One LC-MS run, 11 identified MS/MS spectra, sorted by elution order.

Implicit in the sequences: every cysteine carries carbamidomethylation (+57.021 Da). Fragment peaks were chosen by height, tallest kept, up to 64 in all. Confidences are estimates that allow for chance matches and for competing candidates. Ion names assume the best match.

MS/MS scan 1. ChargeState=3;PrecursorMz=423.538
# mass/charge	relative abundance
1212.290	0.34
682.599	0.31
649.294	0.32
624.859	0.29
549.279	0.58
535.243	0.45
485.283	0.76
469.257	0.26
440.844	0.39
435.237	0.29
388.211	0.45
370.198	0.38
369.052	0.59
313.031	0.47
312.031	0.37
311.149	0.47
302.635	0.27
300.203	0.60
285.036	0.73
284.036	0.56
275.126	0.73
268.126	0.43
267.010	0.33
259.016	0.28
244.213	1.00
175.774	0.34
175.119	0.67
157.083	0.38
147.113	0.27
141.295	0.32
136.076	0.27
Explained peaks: y1 = 175.119, y3 = 435.237, y4 = 549.279, b2 = 275.126, b3 = 388.211, b4 = 535.243, b4^2 = 268.126, b5 = 649.294, y4-CH4SO = 485.283, b3-H2O = 370.198
Hits:
1. HHIM[+15.9949]NANLM[+15.9949]R (99%)
Theoretical neutral mass: 1267.5914 Da; Cleavages seen: 7 of 9; Protein match: Deoxyhypusine synthase, putative (EHI_098350, C4LXB8); Location: 254-263

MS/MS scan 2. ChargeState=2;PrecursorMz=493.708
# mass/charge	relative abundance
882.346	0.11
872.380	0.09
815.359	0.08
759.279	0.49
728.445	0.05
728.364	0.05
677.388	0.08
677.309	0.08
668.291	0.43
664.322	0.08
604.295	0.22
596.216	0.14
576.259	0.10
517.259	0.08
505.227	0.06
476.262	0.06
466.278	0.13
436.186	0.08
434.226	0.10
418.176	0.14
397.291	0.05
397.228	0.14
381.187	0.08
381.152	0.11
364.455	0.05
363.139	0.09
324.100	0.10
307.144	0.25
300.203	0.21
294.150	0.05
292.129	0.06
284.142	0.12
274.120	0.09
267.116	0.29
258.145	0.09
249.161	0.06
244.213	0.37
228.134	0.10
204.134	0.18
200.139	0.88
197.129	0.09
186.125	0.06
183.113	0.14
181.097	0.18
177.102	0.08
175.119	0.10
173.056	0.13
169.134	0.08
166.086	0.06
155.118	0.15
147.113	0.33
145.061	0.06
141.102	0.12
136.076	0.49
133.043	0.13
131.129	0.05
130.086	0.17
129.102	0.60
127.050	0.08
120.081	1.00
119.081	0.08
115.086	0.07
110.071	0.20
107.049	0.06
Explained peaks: y1 = 147.113, y2 = 307.144, y3 = 436.186, y4 = 596.216, y5 = 759.279, b2 = 228.134, y1-H2O = 129.102, y1-NH3 = 130.086, y3-H2O = 418.176, a2 = 200.139, immonium C(cam) = 133.043, immonium Y = 136.076
Hits:
1. NIYCECK (99%)
Theoretical neutral mass: 985.3997 Da; Cleavages seen: 5 of 6; Protein match: Rab-GAP TBC domain-containing protein (EHI_069260, C4LWL4); Location: 214-220

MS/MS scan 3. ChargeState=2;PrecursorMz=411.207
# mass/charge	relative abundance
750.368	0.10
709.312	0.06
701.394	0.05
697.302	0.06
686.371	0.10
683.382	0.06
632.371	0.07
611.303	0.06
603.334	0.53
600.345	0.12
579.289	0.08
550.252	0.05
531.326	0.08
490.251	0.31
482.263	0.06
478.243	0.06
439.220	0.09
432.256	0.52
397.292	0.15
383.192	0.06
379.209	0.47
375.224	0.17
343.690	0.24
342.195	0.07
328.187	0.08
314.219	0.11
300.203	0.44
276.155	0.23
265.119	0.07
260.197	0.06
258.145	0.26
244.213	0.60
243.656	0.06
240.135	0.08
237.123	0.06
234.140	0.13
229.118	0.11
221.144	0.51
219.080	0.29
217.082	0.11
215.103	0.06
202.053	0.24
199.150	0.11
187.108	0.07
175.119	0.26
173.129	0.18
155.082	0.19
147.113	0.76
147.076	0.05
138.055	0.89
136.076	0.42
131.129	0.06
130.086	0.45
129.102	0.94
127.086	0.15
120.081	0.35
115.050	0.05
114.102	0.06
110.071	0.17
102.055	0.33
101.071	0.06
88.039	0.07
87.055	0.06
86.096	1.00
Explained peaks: y1 = 147.113, y2 = 276.155, y3 = 375.224, y4 = 490.251, y5 = 603.334, y6 = 750.368, b2 = 219.080, y1-H2O = 129.102, y1-NH3 = 130.086, y2-H2O = 258.145, y6-CH4SO = 686.371, b2-CH4SO = 155.082, b4-CH4SO = 383.192, b5-CH4SO = 482.263, b6-CH4SO = 611.303, prec-CH4SO^2 = 379.209, LDV internal = 328.187, immonium L/I = 86.096, immonium D = 88.039, immonium E = 102.055
Hits:
1. AM[+15.9949]LDVEK (99%)
Theoretical neutral mass: 820.4001 Da; Cleavages seen: 6 of 6; Protein match: Tetratricopeptide repeat protein (EHI_151200, C4LSG4); Location: 382-388

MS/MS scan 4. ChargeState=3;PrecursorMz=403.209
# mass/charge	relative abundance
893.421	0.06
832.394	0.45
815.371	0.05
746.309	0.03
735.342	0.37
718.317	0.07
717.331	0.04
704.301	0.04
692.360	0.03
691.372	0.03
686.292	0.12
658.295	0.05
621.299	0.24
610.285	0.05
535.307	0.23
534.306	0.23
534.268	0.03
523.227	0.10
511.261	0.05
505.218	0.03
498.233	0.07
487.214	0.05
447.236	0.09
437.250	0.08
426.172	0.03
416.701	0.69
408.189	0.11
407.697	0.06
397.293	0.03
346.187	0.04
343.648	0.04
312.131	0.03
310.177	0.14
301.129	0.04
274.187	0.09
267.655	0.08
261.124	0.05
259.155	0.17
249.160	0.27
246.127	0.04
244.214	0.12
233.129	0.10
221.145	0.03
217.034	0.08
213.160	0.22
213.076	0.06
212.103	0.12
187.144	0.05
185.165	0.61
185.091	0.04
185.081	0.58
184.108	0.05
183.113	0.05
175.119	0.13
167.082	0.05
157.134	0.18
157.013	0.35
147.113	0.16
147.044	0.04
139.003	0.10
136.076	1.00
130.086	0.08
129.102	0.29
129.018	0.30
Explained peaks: y1 = 147.113, y2 = 310.177, y3 = 447.236, y4 = 534.268, y5 = 621.299, y6 = 735.342, y7 = 832.394, y7^2 = 416.701, y8^2 = 498.233, b2 = 213.160, y1-H2O = 129.102, y1-NH3 = 130.086, y6-H2O = 717.331, y6-NH3 = 718.317, y7-NH3 = 815.371, y7-H2O^2 = 407.697, y7-NH3^2 = 408.189, a2 = 185.165, PN-CO internal = 184.108, PN internal = 212.103, YP-CO internal = 233.129, YP internal = 261.124, HY internal = 301.129, SSH internal = 312.131, NSSH internal = 426.172, PNSSH internal = 523.227, PNSSHY internal = 686.292, immonium Y = 136.076
Hits:
1. VLYPNSSHYK (99%)
Theoretical neutral mass: 1206.6033 Da; Cleavages seen: 8 of 9; Protein match: Alpha-1,4 glucan phosphorylase (EHI_096830, C4LWJ2); Location: 318-327

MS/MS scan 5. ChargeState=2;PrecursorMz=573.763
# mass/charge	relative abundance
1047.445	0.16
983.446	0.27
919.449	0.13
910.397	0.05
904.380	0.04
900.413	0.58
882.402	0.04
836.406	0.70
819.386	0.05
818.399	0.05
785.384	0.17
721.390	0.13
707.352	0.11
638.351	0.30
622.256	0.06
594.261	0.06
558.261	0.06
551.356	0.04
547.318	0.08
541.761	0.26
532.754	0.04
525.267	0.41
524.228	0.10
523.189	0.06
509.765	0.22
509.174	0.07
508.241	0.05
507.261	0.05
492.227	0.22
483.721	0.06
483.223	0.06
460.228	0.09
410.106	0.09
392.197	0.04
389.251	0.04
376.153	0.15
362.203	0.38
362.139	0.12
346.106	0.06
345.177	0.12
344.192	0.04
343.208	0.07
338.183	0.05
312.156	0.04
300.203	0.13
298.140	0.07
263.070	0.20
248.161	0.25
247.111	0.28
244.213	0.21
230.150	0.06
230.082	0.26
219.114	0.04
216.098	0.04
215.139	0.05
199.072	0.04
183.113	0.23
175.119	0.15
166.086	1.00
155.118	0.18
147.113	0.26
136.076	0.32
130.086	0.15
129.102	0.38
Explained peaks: y1 = 147.113, y2 = 248.161, y3 = 362.203, y4 = 525.267, y5 = 638.351, y6 = 785.384, y7 = 900.413, y8 = 1047.445, y8^2 = 524.228, b2 = 247.111, b3 = 362.139, b4 = 509.174, b5 = 622.256, y1-H2O = 129.102, y1-NH3 = 130.086, y2-H2O = 230.150, y3-H2O = 344.192, y3-NH3 = 345.177, y4-H2O = 507.261, y4-NH3 = 508.241, y6-CH4SO = 721.390, y7-H2O = 882.402, y8-CH4SO = 983.446, y8-CH4SO^2 = 492.227, b2-CH4SO = 183.113, b3-CH4SO = 298.140, b5-CH4SO = 558.261, a2 = 219.114, a5 = 594.261, prec-CH4SO^2 = 541.761, DM[+15.9949]L internal = 376.153, M[+15.9949]DM[+15.9949] internal = 410.106, M[+15.9949]DM[+15.9949]L internal = 523.189, immonium Y = 136.076
Hits:
1. VM[+15.9949]DM[+15.9949]LYNTK (99%)
Theoretical neutral mass: 1145.5097 Da; Cleavages seen: 8 of 8; Protein match: Galactose-inhibitable lectin small subunit, putative (EHI_159870, B1N2V4); Location: 115-123

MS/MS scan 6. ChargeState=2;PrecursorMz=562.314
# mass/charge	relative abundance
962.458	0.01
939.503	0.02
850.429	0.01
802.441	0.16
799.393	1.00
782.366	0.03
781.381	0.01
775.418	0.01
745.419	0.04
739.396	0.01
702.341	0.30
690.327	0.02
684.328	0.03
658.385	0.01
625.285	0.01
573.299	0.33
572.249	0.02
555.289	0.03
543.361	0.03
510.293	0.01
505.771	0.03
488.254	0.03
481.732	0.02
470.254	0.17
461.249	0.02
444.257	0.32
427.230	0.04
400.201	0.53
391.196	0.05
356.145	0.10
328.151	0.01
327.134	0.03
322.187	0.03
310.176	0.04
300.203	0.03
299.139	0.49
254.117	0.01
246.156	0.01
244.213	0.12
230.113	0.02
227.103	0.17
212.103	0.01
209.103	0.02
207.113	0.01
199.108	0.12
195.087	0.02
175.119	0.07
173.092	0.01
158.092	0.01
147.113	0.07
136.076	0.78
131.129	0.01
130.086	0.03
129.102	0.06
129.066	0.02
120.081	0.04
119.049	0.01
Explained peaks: y1 = 175.119, y2 = 246.156, y5 = 543.361, y6 = 658.385, y7 = 745.419, y8 = 802.441, y9 = 939.503, y9^2 = 470.254, y10^2 = 505.771, b3 = 322.187, y1-NH3 = 158.092, y9-H2O^2 = 461.249
Hits:
1. LAHGSDLIAAR (90%)
Theoretical neutral mass: 1122.6146 Da; Cleavages seen: 8 of 10; Protein match: 19S cap proteasome S2 subunit (EHI_198010, C4MB71); Location: 653-663
Probable second peptide in the scan: YYPEEPTAR (2+, m/z 563.26): b2 = 327.134, y4 = 444.257, y5 = 573.299, y6 = 702.341, y7 = 799.393, y8 = 962.458

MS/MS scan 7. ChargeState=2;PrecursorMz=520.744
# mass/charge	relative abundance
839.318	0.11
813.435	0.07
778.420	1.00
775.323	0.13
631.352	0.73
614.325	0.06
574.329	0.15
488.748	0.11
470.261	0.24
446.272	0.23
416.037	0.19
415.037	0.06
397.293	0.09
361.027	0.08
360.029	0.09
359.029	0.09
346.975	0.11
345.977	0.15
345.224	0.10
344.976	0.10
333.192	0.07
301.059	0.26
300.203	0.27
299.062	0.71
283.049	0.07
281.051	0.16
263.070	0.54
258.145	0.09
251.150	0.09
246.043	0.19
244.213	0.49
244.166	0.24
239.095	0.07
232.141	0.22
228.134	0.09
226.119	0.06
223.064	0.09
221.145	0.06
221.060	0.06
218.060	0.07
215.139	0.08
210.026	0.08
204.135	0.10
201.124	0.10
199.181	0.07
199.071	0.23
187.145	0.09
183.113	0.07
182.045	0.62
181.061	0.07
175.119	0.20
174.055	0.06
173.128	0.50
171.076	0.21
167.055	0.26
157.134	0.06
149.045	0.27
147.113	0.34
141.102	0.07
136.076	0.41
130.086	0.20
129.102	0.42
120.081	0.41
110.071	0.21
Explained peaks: y1 = 175.119, y2 = 232.141, y3 = 345.224, y4 = 446.272, y5 = 574.329, y6 = 631.352, y7 = 778.420, b2 = 263.070, y6-NH3 = 614.325, b2-CH4SO = 199.071, prec-CH4SO^2 = 488.748, immonium F = 120.081
Hits:
1. DM[+15.9949]FGQTIGR (99%)
Theoretical neutral mass: 1039.4757 Da; Cleavages seen: 7 of 8

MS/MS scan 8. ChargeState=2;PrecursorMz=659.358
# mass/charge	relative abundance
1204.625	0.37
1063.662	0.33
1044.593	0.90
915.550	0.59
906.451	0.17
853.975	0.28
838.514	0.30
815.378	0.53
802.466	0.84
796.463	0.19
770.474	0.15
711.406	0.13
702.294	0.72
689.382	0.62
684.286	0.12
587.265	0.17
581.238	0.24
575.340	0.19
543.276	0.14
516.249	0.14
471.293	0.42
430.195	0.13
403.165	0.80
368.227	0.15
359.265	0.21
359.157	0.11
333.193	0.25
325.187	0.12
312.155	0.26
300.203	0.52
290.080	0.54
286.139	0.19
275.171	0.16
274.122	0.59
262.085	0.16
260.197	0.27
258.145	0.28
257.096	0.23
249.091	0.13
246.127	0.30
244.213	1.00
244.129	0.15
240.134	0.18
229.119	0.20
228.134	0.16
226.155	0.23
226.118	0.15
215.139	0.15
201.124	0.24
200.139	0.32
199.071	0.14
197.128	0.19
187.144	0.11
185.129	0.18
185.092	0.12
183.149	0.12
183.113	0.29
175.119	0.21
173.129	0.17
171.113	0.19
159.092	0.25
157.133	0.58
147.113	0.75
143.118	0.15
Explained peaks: y1 = 147.113, y2 = 260.197, y3 = 359.265, y5 = 575.340, y6 = 689.382, y7 = 802.466, y8 = 915.550, y9 = 1044.593, y10 = 1204.625, b2 = 274.122, b3 = 403.165, b4 = 516.249, a2 = 246.127, NSEV internal = 430.195
Hits:
1. ICEIINSEVLK (99%)
Theoretical neutral mass: 1316.7010 Da; Cleavages seen: 9 of 10; Protein match: Uncharacterized protein (EHI_023330, C4LUP4); Location: 573-583
Probable second peptide in the scan: KDDLDDLLDGLDDKPKPAAKPVQK (4+, m/z 659.36): b2 = 244.129, y2 = 275.171, b3 = 359.157, y4 = 471.293, b5 = 587.265, b6 = 702.294, b7 = 815.378, y8 = 838.514, y10 = 1063.662

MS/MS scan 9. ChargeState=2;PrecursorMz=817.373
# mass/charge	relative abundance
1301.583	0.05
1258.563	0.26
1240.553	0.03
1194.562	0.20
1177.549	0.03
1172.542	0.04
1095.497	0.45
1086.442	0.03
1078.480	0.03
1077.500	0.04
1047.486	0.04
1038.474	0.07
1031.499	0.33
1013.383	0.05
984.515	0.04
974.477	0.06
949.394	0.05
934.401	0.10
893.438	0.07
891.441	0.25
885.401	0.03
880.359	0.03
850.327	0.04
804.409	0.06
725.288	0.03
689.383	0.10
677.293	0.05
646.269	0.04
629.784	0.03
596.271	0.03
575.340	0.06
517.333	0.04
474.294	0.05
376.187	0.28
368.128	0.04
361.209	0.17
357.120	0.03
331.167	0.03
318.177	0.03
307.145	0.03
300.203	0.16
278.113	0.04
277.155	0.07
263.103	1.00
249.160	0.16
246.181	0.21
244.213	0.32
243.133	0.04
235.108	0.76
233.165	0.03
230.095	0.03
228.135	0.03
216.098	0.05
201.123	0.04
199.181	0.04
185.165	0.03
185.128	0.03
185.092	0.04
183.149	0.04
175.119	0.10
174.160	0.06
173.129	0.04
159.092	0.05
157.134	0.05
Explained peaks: y2 = 246.181, y3 = 361.209, y4 = 474.294, y5 = 575.340, y6 = 689.383, y7 = 804.409, y8 = 891.441, y9 = 1038.474, y10 = 1095.497, y11 = 1258.563, y11^2 = 629.784, b2 = 263.103, b3 = 376.187, b5 = 596.271, y9-CH4SO = 974.477, y10-CH4SO = 1031.499, y10-NH3 = 1078.480, y11-CH4SO = 1194.562, y11-H2O = 1240.553, a2 = 235.108, NT internal = 216.098, LY-CO internal = 249.160, LY internal = 277.155, YGM[+15.9949] internal = 368.128
Hits:
1. DFLYGM[+15.9949]SDNTIDVK (99%)
Theoretical neutral mass: 1632.7341 Da; Cleavages seen: 11 of 13; Protein match: dihydropyrimidine dehydrogenase (NADP(+)) (EHI_012980, C4LX69); Location: 255-268

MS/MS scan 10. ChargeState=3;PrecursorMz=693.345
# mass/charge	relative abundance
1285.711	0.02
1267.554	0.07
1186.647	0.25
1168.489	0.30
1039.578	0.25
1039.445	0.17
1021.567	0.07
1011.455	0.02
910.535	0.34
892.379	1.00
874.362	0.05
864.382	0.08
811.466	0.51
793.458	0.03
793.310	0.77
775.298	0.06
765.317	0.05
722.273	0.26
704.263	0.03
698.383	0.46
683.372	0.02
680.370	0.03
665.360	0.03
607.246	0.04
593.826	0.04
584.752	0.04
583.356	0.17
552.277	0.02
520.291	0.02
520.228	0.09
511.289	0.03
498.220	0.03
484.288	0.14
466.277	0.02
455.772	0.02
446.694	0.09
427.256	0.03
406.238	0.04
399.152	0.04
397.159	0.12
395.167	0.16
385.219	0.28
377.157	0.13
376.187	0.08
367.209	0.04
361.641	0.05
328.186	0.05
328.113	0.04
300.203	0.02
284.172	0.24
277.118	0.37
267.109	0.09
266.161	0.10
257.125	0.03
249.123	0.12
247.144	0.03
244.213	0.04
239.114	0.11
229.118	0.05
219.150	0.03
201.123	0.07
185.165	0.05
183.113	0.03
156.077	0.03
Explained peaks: y2 = 284.172, y3 = 385.219, y4 = 484.288, y5 = 583.356, y6 = 698.383, y7 = 811.466, y7^2 = 406.238, y8 = 910.535, y8^2 = 455.772, y9 = 1039.578, y9^2 = 520.291, y10 = 1186.647, y10^2 = 593.826, y11 = 1285.711, b2 = 267.109, b3 = 395.167, b5 = 607.246, b6 = 722.273, b6^2 = 361.641, b7 = 793.310, b7^2 = 397.159, b8 = 892.379, b8^2 = 446.694, b9 = 1039.445, b9^2 = 520.228, b10 = 1168.489, b10^2 = 584.752, b11 = 1267.554, y2-H2O = 266.161, y3-H2O = 367.209, y4-H2O = 466.277, y6-H2O = 680.370, y7-H2O = 793.458, y9-H2O = 1021.567, y9-H2O^2 = 511.289, b3-H2O = 377.157, b6-H2O = 704.263, b7-H2O = 775.298, b8-H2O = 874.362, a2 = 239.114, a7 = 765.317, a8 = 864.382, a9 = 1011.455, VT-H2O internal = 183.113, VT internal = 201.123, VF-CO internal = 219.150, EV internal = 229.118, VF internal = 247.144, FE-CO internal = 249.123, FE internal = 277.118, PDD internal = 328.113, VID internal = 328.186, VFE internal = 376.187, PDDA internal = 399.152, VIDV internal = 427.256, PDDAV internal = 498.220
Hits:
1. HEQPDDAVFEVIDVVTHK (99%)
Theoretical neutral mass: 2077.0116 Da; Cleavages seen: 14 of 17; Protein match: Glycosyltransferase, putative (EHI_085980, C4M353); Location: 715-732

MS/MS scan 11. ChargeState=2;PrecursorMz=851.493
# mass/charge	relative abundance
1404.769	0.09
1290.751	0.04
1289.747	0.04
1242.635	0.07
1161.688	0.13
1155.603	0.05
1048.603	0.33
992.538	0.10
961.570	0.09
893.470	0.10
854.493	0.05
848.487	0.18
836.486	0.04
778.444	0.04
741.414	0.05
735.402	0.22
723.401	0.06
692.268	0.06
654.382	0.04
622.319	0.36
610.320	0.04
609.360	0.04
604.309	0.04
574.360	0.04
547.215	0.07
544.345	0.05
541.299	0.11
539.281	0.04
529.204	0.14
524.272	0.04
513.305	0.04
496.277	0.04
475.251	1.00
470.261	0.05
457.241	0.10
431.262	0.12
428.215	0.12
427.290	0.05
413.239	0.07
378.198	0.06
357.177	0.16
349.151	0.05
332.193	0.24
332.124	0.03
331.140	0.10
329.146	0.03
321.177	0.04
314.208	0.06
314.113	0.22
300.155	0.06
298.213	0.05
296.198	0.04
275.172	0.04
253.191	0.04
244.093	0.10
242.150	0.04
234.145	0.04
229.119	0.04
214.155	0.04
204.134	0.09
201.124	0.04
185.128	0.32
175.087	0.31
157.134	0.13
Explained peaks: y2 = 234.145, y3 = 321.177, y4 = 378.198, y5 = 475.251, y6 = 622.319, y7 = 735.402, y8 = 848.487, y9 = 961.570, y10 = 1048.603, y11 = 1161.688, y12 = 1289.747, y13 = 1404.769, b2 = 185.128, b3 = 298.213, b4 = 413.239, b5 = 541.299, b6 = 654.382, b7 = 741.414, b8 = 854.493, y5-H2O = 457.241, y6-H2O = 604.309, b5-NH3 = 524.272, b7-H2O = 723.401, b8-H2O = 836.486, a2 = 157.134, a5 = 513.305, LS internal = 201.124, QL-CO internal = 214.155, LD internal = 229.119, QL internal = 242.150, DQ internal = 244.093, LSL-H2O internal = 296.198, ALD internal = 300.155, LSL internal = 314.208, PGSS internal = 329.146, LDQ internal = 357.177, LSLI internal = 427.290, ALDQ internal = 428.215, LDQL internal = 470.261, y12 isotope = 1290.751
Hits:
1. IALDQLSLILFPGSSK (99%)
Theoretical neutral mass: 1700.9713 Da; Cleavages seen: 13 of 15; Protein match: Glycosyltransferase, putative (EHI_085980, C4M353); Location: 108-123

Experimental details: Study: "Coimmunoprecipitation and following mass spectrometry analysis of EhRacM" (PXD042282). Source species: Entamoeba histolytica HM-1:IMSS. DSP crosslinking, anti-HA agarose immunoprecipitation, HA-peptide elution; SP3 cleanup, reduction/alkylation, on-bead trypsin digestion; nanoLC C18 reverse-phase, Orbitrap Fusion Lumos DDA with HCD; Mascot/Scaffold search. Sample details: strain: HM-1:IMSS; material: trophozoites; genotype: HA-EhRacM overexpression; treatment: DSP crosslinking; medium: BIS medium; extract: anti-HA co-immunoprecipitation eluate. The proteins were cleaved with trypsin. The mass spectrometer was Orbitrap Fusion Lumos.